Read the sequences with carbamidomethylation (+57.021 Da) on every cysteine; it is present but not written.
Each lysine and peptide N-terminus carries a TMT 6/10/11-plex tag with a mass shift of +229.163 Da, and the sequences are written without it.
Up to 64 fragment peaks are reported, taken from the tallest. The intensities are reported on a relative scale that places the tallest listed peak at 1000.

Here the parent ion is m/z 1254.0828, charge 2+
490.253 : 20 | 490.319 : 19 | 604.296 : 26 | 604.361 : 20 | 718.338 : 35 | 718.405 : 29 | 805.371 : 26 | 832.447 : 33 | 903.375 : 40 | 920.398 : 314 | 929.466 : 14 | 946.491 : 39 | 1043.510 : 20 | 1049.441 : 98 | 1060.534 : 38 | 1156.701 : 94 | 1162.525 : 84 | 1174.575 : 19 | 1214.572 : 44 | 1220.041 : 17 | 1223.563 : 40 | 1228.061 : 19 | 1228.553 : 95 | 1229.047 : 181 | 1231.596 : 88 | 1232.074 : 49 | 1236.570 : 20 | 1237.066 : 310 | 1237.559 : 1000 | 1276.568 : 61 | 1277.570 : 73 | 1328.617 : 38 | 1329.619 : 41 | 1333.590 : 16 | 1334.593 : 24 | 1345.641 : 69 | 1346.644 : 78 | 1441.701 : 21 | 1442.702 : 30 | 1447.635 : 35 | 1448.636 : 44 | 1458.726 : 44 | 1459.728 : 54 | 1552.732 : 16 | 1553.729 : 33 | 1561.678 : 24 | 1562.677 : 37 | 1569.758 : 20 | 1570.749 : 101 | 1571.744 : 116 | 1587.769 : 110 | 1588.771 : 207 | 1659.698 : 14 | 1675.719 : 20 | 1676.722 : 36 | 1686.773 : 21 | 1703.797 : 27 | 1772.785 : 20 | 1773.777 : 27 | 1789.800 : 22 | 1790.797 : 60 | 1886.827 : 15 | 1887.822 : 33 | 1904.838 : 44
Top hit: EMNNSDELNGNNNNNNNK (99%)
Modifications: only the fixed ones; Calculated mass: 2506.1508 Da; Explained intensity: 54%; Cleavages seen: 15 of 17; Organism: Plasmodium falciparum; Neutral mass: 2506.151 Da
Peak identities: y2 = 490.319 | y3 = 604.361 | y4 = 718.405 | y5 = 832.447 | y6 = 946.491 | y7 = 1060.534 | y8 = 1174.575 | y9 = 1231.596 | y10 = 1345.641 | y11 = 1458.726 | y12 = 1587.769 | b2 = 490.253 | b3 = 604.296 | b4 = 718.338 | b5 = 805.371 | b6 = 920.398 | b7 = 1049.441 | b8 = 1162.525 | b9 = 1276.568 | b10 = 1333.590 | b11 = 1447.635 | b12 = 1561.678 | b13 = 1675.719 | y6-NH3 = 929.466 | y7-NH3 = 1043.510 | y9-NH3 = 1214.572 | y10-NH3 = 1328.617 | y11-NH3 = 1441.701 | y12-H2O = 1569.758 | y12-NH3 = 1570.749 | y14-NH3 = 1772.785 | y15-NH3 = 1886.827 | b6-NH3 = 903.375 | b9 M+1 = 1277.570 | y10-NH3 M+1 = 1329.619 | b10 M+1 = 1334.593 | y10 M+1 = 1346.644 | y11-NH3 M+1 = 1442.702 | b11 M+1 = 1448.636 | y11 M+1 = 1459.728 | b12 M+1 = 1562.677 | y12-NH3 M+1 = 1571.744 | y12 M+1 = 1588.771 | b13 M+1 = 1676.722 | y14-NH3 M+1 = 1773.777 | y15-NH3 M+1 = 1887.822

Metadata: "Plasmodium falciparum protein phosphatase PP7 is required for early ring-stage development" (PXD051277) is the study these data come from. Derived from Plasmodium falciparum 3D7. Conditions of this sample: strain: 3D7 DiCre PP7-HA:loxP; material: schizonts (saponin-lysed parasite pellet); medium: RPMI 1640 with Albumax II in human erythrocytes; extract: SMOAC phosphopeptide enrichment, basic reversed-phase fractionation; tmt channels: vehicle (DMSO) vs rapamycin-induced PP7 disruption, 5 each; fraction: fraction 4. The protease here was trypsin. Spectra from Orbitrap Eclipse, fragmentation method CID.